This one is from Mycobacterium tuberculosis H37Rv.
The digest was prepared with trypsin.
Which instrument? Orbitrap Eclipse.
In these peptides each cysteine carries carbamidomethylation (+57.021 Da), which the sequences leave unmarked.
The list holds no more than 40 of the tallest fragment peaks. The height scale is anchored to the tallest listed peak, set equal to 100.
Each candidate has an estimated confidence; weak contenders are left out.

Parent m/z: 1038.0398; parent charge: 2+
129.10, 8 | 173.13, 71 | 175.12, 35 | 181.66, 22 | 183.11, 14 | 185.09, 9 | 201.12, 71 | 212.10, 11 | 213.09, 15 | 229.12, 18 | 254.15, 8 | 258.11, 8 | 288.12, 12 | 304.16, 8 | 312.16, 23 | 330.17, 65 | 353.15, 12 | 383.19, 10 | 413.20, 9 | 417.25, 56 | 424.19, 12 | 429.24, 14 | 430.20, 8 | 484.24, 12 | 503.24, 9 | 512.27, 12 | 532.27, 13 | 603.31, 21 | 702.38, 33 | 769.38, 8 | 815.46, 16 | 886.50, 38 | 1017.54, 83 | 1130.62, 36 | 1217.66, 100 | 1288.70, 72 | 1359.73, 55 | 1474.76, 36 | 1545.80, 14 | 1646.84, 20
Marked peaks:
mz,ion
1217.66,y11
1017.54,y9
1288.70,y12
173.13,a2
201.12,b2
330.17,b3
417.25,y3
1359.73,y13
886.50,y8
1130.62,y10
1474.76,y14
175.12,y1
702.38,y6
312.16,b3-H2O
603.31,y5
1646.84,y16
229.12,internal-VE
815.46,y7
1545.80,y15
429.24,b4
183.11,b2-H2O
532.27,y4
512.27,b5-H2O
288.12,internal-TAD
304.16,y2
258.11,internal-ADA
769.38,b8-H2O
Rank 1: TVEVTADAASIMAIVADIER (confidence 0.99)
Chemical formula: C88H151N23O32S
Monoisotopic mass: 2074.0616 Da
Matched intensity: 87%
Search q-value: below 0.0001
Protein match: Conserved protein TB18.5 (TB18.5, L7N657)
Measured neutral mass: 2074.065 Da